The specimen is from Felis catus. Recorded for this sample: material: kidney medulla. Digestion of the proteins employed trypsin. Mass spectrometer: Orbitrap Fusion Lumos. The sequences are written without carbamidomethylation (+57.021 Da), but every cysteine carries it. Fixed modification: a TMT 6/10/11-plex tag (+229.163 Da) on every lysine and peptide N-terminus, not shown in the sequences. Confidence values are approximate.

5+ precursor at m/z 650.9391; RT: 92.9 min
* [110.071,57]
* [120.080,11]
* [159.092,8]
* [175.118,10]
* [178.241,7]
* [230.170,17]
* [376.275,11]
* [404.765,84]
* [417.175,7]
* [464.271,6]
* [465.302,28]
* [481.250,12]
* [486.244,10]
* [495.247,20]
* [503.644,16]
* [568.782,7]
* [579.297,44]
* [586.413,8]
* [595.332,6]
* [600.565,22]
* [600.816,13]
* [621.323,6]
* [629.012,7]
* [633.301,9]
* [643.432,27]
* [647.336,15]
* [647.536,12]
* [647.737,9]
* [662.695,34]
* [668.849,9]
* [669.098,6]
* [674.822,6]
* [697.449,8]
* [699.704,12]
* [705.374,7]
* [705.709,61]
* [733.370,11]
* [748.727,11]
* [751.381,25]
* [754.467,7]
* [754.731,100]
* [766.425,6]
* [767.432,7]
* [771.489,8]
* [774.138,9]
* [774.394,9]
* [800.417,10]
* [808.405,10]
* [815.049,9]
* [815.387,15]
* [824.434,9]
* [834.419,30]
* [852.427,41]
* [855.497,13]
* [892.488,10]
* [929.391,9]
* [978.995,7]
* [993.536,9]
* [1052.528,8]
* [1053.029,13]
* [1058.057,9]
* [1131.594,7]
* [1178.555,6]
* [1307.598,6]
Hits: {"AYDATTHFETTCDDIKDIYKR": "99%"}
PTMs: only the fixed ones; Backbone bonds with an ion: 13 of 20; Order taken from the database: A1-Y2, A4-T5, C12-D13, I15-D17, I18-K20
Ion assignments: 754.731 y14^3, 404.765 y4^2, 705.709 y13^3, 110.071 imm. H, 579.297 b3, 852.427 b6, 662.695 y12^3, 834.419 b6-H2O, 465.302 y7^3, 751.381 b5, 495.247 b7^2, 230.170 intact tag, 503.644 y8^3, 815.387 b17^3 13C, 647.336 p-H2O^5, 647.536 p-NH3^5, 120.080 imm. F, 733.370 b5-H2O, 486.244 b7-H2O^2, 892.488 y10^2, 800.417 y15^3, 175.118 y1, 1058.057 y13^2, 633.301 b9^2, 993.536 y12^2, 647.737 p-NH3^5 13C, 929.391 b14^2, 824.434 a6, 815.049 b17^3, 697.449 y7^2, 629.012 y11^3, 568.782 b8^2, 1131.594 y14^2, 464.271 b2, 595.332 y10^3, 674.822 b10-H2O^2